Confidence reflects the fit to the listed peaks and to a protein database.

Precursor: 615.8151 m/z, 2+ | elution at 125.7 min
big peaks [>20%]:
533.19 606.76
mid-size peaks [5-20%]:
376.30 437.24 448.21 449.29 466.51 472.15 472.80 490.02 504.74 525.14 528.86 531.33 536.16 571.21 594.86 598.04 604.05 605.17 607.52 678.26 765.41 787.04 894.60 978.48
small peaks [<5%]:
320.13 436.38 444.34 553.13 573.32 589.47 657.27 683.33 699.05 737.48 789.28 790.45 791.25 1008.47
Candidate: [+229.1629]-TLSFSENGF (prob. 0.99)
Mods: a TMT 6/10/11-plex tag on the N-terminus
Mass error: +2.1 ppm
Intensity explained: 50%
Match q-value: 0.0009
Protein match: Pre-mRNA-processing factor 19 (PAPYR_1961, A0ABQ8UQH0)
Residues: 353-361
Species: Paratrimastix pyriformis
Order taken from the database: T1-L2, G8-F9
Identified fragments: 553.13: y5; 444.34: b2 +[+229.1629]-TL; 531.33: b3 +S; 678.26: b4 +F; 765.41: b5 +S; 894.60: b6 +E; 1008.47: b7 +N; 320.13: y3-NH3; 448.21: y4-H2O; 449.29: y4-NH3; 536.16: y5-NH3; 683.33: y6-NH3; 737.48: a5; 606.76: prec-H2O 2+

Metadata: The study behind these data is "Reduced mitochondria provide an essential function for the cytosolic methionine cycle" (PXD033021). The sample originates from Paratrimastix pyriformis. Sample details: material: cells; tmt channels: differential centrifugation subcellular fractions (LOPIT). The digesting enzyme was trypsin. These are CID spectra acquired on Orbitrap Fusion. Low-resolution MS/MS; allow 0.5 m/z on fragment masses.